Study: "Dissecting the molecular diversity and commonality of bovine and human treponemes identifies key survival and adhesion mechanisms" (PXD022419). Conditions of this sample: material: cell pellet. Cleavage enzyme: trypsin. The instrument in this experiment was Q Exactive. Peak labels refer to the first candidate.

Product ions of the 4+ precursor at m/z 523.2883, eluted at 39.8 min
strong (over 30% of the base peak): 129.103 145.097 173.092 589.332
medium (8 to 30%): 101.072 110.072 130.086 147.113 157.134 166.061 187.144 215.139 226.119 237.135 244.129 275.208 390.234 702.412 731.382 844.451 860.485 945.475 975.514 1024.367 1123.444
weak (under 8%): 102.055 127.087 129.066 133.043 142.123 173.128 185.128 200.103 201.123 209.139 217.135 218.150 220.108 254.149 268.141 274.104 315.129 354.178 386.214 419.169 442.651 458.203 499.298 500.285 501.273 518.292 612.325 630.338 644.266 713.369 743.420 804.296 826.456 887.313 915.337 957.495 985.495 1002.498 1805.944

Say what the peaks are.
{"y1 +K": 147.113, "y2 +K": 275.208, "y3 +D": 390.234, "y4 +Q": 518.292, "y5 +A": 589.332, "y6 +I": 702.412, "y8 +GT": 860.485, "y9 +D": 975.514, "b2 +TA": 173.092, "y1-H2O": 129.103, "y1-NH3": 130.086, "y4-H2O": 500.285, "y4-NH3": 501.273, "y9-H2O": 957.495, "a2": 145.097, "internal-AL-CO": 157.134, "internal-TV-CO": 173.128, "internal-AL": 185.128, "internal-LT-CO": 187.144, "internal-AQ": 200.103, "internal-TV": 201.123, "internal-LT": 215.139, "internal-DK": 244.129, "internal-DGT": 274.104, "internal-AQD": 315.129, "internal-TQR": 386.214, "internal-LTQR": 499.298, "Imm-Q": 101.072}

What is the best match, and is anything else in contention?
TALTQRPFTVDGTIAQDKK
Match probability: 0.99

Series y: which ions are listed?
y1, y2, y3, y4, y5, y6, y8 and y9.

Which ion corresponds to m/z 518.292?
The peak at m/z 518.292 comes from y4, that is, the last 4 residues (QDKK), charge 1+.

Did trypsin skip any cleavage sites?
Yes, 1; the enzyme did not cut after K18.

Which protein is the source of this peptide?
Lipoprotein (HMPREF9195_00440, A0AA87TFP0, Treponema medium), residues 97 to 115.